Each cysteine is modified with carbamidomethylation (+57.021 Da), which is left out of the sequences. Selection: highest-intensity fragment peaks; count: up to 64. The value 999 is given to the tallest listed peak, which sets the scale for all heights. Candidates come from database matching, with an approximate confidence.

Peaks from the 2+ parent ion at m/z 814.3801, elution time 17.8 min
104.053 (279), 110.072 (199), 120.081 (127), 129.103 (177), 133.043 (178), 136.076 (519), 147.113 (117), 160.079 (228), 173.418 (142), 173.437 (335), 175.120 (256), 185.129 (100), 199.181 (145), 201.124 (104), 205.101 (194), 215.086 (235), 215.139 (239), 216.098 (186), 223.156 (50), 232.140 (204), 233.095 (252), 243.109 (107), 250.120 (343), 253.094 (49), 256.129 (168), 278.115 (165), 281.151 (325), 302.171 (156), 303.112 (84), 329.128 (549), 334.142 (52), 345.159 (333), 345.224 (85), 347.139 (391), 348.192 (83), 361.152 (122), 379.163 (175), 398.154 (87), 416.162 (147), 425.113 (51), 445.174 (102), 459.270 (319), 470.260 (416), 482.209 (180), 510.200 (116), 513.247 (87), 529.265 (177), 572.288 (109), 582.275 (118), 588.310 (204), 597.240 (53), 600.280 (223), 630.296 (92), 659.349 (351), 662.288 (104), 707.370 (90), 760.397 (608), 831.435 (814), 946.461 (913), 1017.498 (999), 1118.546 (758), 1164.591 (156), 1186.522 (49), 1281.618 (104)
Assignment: MTNYTADATAENIGR
P(correct): 0.90
Runners-up: none
Modified residues: none
Elemental formula: C66H106N20O26S
Theoretical neutral mass: 1626.7308 Da
Precursor error: +9.1 ppm
Intensity explained: 63%
Cleavages seen: 13 of 14
Assignments: 104.053 immonium M | 136.076 immonium Y | 175.120 y1+ | 205.101 a2+ | 215.086 b2-H2O+ | 216.098 int TN | 232.140 y2+ | 233.095 b2+ | 250.120 int NY-CO | 278.115 int NY | 329.128 b3-H2O+ | 345.224 y3+ | 347.139 b3+ | 361.152 int TNY-H2O | 379.163 int TNY | 459.270 y4+ | 482.209 a4+ | 510.200 b4+ | 588.310 y5+ | 659.349 y6+ | 760.397 y7+ | 831.435 y8+ | 946.461 y9+ | 1017.498 y10+ | 1118.546 y11+ | 1281.618 y12+

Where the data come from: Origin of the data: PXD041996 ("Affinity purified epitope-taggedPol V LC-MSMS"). organism=Arabidopsis thaliana. RNA polymerase V was affinity purified from an Arabidopsis thaliana T87 cell line stably expressing FLAG-tagged NRPE1 and analysed by LC-MS/MS to confirm its subunit composition, supporting a cryo-EM structure of the Pol V elongation complex bound to KTF1. A single run was acquired. Sample conditions: strain: T87 cell line; material: cultured cells; genotype: stably expressing 3xFLAG-10xHis-NRPE1 and GFP; extract: anti-FLAG affinity purified Pol V complex; medium: JPL3 medium. Cleavage enzyme: trypsin. These are HCD spectra acquired on Q Exactive.